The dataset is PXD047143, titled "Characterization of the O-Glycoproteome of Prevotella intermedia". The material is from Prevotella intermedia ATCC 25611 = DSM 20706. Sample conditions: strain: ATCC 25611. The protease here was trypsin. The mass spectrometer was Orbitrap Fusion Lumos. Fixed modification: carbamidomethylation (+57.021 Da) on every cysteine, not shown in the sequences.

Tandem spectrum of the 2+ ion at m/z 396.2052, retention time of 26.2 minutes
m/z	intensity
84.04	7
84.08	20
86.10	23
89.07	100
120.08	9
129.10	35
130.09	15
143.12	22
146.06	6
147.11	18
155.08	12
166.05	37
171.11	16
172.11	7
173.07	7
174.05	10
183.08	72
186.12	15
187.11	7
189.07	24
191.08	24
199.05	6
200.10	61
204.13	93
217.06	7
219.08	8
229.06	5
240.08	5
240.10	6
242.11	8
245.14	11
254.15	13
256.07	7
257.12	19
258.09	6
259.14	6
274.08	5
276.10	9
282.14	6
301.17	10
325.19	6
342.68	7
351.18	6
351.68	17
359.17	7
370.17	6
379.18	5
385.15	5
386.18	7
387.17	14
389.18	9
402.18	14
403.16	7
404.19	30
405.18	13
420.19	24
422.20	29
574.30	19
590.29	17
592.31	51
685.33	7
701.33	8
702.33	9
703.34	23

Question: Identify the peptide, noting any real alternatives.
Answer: AQGIW[Dioxidation]GK 90%

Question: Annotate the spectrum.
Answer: 147.11 -> y1 | 204.13 -> y2 | 422.20 -> y3 | 592.31 -> y5 | 200.10 -> b2 | 257.12 -> b3 | 129.10 -> y1-H2O | 130.09 -> y1-NH3 | 186.12 -> y2-H2O | 187.11 -> y2-NH3 | 404.19 -> y3-H2O | 405.18 -> y3-NH3 | 703.34 -> y6-NH3 | 183.08 -> b2-NH3 | 240.10 -> b3-NH3 | 172.11 -> a2 | 389.18 -> int. GIW[Dioxidation] | 84.04 -> imm. Q-NH3 | 84.08 -> imm. K-NH3 | 86.10 -> imm. L/I

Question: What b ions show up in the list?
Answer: b2 and b3.

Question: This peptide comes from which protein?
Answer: Major outer membrane protein OmpA (PI172_0587, A0AAD1F6L6), residues 99 to 105; the same sequence is also encoded elsewhere (other genes: 10).